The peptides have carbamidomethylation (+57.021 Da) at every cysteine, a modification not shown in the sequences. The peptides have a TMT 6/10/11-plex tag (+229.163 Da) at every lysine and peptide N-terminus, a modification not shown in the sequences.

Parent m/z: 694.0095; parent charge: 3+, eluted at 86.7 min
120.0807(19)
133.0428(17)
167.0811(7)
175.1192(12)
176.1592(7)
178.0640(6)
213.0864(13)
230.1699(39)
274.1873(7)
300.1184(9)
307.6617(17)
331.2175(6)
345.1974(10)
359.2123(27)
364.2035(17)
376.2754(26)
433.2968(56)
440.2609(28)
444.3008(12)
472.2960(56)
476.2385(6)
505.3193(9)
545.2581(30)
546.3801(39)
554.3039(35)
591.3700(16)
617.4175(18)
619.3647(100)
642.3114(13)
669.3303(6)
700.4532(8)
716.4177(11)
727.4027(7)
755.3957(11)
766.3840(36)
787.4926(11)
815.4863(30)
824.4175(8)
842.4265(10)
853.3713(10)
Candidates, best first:
1. ELFPVLCQPDNPS[Phospho]VR 0.99
Mods: phosphorylation on S13
Elemental formula: C86[13C]4H144N22[15N]O29PS
Monoisotopic mass: 2079.0063 Da
Explained intensity: 60%
Cleavages seen: 7 of 14
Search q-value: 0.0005
Organism: Homo sapiens
Residues whose order the peaks leave open: L6-S13
Fragment annotation: 120.0807 is F immonium, 133.0428 is C(cam) immonium, 175.1192 is y1, 213.0864 is PD internal, 230.1699 is intact tag, 274.1873 is y2, 331.2175 is a1, 359.2123 is b1, 440.2609 is y4-H3PO4, 444.3008 is a2, 472.2960 is b2, 554.3039 is y5-H3PO4, 591.3700 is a3, 619.3647 is b3, 669.3303 is y6-H3PO4, 716.4177 is b4, 766.3840 is y7-H3PO4, 787.4926 is a5, 815.4863 is b5

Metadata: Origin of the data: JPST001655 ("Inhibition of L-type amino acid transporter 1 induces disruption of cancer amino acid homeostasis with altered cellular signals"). Derived from Homo sapiens. Experimental condition: material: biliary tract cancer cells; strain: KKU-213; time: 30 min; extract: Fe(III)-IMAC phosphopeptide enrichment. The digestion used trypsin. Mass spectrometer used: Q Exactive.